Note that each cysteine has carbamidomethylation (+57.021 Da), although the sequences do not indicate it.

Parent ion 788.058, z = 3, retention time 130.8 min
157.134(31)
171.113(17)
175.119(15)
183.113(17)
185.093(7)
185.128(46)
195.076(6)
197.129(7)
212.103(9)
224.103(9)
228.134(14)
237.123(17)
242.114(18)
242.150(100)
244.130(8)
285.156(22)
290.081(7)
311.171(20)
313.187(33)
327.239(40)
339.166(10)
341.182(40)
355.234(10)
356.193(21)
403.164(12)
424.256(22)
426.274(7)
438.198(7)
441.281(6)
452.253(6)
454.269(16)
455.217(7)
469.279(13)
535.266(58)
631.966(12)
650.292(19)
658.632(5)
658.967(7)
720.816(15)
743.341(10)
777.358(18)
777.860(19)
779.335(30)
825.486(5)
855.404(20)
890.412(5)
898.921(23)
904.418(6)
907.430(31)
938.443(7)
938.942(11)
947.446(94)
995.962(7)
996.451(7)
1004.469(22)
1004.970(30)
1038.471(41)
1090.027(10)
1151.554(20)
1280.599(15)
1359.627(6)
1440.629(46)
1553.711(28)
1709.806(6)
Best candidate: LAGLNPSGVICEIMKEDGTMAR (99%)
Modified residues: only the fixed ones; Formula: C98H168N28O33S3; Intensity explained: 82%; Bond coverage: 16 of 21; Source protein: 3,4-dihydroxy-2-butanone 4-phosphate synthase (ribB, Q5LSK6); Protein positions: 167-188; Observed mass: 2361.152 Da; Residues the ladder does not order: L1-A2, G8-V9, G18-A21
Marked peaks:
157.134(31) [a2]
171.113(17) [int GL]
175.119(15) [y1]
183.113(17) [unassigned]
185.093(7) [int PS]
185.128(46) [b2]
195.076(6) [unassigned]
197.129(7) [unassigned]
212.103(9) [int NP]
224.103(9) [int PSG-H2O]
228.134(14) [int LN]
237.123(17) [unassigned]
242.114(18) [int PSG]
242.150(100) [b3]
244.130(8) [int SGV]
285.156(22) [int GLN]
290.081(7) [int CE]
311.171(20) [unassigned]
313.187(33) [unassigned]
327.239(40) [a4]
339.166(10) [unassigned]
341.182(40) [int PSGV]
355.234(10) [b4]
356.193(21) [int AGLN]
403.164(12) [int ICE]
424.256(22) [unassigned]
426.274(7) [unassigned]
438.198(7) [unassigned]
441.281(6) [a5]
452.253(6) [b5-NH3]
454.269(16) [int PSGVI]
455.217(7) [unassigned]
469.279(13) [b5]
535.266(58) [y5]
631.966(12) [unassigned]
650.292(19) [y6]
658.632(5) [unassigned]
658.967(7) [unassigned]
720.816(15) [y12²⁺]
743.341(10) [unassigned]
777.358(18) [y13²⁺]
777.860(19) [y13²⁺ isotope]
779.335(30) [y7]
825.486(5) [unassigned]
855.404(20) [y15²⁺]
890.412(5) [unassigned]
898.921(23) [y16²⁺]
904.418(6) [unassigned]
907.430(31) [y8]
938.443(7) [y17-H2O²⁺]
938.942(11) [y17-NH3²⁺]
947.446(94) [y17²⁺]
995.962(7) [y18-NH3²⁺]
996.451(7) [unassigned]
1004.469(22) [y18²⁺]
1004.970(30) [y18²⁺ isotope]
1038.471(41) [y9]
1090.027(10) [unassigned]
1151.554(20) [y10]
1280.599(15) [y11]
1359.627(6) [unassigned]
1440.629(46) [y12]
1553.711(28) [y13]
1709.806(6) [y15]

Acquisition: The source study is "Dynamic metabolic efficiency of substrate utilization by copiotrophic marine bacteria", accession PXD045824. The study covers Alteromonas macleodii and Ruegeria pomeroyi DSS-3. The sample: strain: DSS-3; material: cells; medium: acetate. Protein cleavage by trypsin. Measurements were performed with Orbitrap Fusion as the instrument.